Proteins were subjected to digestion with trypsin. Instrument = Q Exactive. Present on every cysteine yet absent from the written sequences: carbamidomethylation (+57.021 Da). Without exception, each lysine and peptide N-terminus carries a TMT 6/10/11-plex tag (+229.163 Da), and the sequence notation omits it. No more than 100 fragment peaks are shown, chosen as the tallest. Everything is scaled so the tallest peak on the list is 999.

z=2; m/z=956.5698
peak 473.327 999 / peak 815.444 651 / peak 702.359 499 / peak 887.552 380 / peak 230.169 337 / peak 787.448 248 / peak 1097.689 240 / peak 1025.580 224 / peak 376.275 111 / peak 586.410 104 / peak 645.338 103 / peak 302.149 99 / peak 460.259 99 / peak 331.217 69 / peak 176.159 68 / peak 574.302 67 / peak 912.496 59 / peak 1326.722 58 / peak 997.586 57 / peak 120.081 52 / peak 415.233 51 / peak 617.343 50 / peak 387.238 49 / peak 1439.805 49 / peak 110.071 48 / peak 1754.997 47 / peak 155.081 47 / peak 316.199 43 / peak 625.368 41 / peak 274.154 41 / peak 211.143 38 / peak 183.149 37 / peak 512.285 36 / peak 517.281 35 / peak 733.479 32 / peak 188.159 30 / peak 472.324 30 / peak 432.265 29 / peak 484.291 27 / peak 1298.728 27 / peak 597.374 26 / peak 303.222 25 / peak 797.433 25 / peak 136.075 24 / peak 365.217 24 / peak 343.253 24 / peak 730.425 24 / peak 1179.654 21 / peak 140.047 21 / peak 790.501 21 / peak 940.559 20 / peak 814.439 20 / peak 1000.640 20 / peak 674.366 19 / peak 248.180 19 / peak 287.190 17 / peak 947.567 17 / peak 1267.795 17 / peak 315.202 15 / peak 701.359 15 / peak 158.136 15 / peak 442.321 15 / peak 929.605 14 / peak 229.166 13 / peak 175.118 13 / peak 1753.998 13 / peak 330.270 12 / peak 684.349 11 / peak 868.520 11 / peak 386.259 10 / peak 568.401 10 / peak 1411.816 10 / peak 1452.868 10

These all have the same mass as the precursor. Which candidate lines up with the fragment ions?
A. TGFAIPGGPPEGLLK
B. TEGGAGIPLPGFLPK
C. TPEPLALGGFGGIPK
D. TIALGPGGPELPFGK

Option: B; peptide: TEGGAGIPLPGFLPK. Ion matches (b and y): 2 for A, 22 for B, 6 for C and 3 for D.

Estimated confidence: very strong, 99%
Matched peaks:
F immonium	120.08
int PG	155.08
int IP-CO	183.15
int IP	211.14
cleaved tag	230.17
int PGF	302.15
a1	303.22
b1	331.22
int PLPG	365.22
y1	376.28
int LPGF	415.23
a2	432.27
b2	460.26
y2	473.33
int PLPGF	512.29
b3	517.28
y3-H2O	568.40
b4	574.30
y3	586.41
y9-NH3 2+	597.37
a5	617.34
int PLPGFL	625.37
b5	645.34
a6	674.37
b6-H2O	684.35
b6	702.36
y4	733.48
a7	787.45
y5	790.50
b7-H2O	797.43
b7	815.44
y6	887.55
b8	912.50
prec-H2O 2+	947.57
a9	997.59
y7	1000.64
b9	1025.58
y8	1097.69
b11	1179.65
y10	1267.80
a12	1298.73
b12	1326.72
a13	1411.82
b13	1439.81
y13	1452.87